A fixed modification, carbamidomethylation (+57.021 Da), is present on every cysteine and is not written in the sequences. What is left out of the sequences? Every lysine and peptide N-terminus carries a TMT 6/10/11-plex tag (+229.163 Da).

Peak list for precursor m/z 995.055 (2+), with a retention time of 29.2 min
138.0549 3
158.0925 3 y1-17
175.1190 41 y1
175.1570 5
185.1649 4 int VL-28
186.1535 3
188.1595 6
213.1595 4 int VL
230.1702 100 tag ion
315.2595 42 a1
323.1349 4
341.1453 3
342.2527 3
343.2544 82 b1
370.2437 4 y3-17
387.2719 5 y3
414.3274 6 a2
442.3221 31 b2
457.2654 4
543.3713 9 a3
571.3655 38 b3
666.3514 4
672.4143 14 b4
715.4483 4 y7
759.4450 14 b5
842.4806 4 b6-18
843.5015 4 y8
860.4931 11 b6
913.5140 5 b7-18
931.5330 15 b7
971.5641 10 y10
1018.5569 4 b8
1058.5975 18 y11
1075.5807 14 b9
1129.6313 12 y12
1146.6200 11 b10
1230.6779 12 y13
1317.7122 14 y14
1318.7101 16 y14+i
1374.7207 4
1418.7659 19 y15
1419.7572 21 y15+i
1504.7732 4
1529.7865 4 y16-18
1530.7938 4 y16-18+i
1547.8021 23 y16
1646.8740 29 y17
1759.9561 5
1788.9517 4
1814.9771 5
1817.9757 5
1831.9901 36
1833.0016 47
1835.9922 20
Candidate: LVETSTASGAQGTAVLVR
Est. probability: 99%
Formula: C82[13C]4H150N23[15N]O29 | Monoisotopic mass: 1988.1105 Da | Share of listed intensity explained: 80% | Bonds covered: 13 of 17 | Protein: Gastrotropin (fabp6, Q6IMW5) | Residues: 109-126 | Order not shown by the fragments: G12-V15, L16-V17

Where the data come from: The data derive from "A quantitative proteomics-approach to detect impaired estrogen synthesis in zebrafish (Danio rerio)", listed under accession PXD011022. Material from Danio rerio was analysed. Experimental condition: material: testis; time: 21 days exposure. Proteolysis: trypsin. Data were collected on Q Exactive.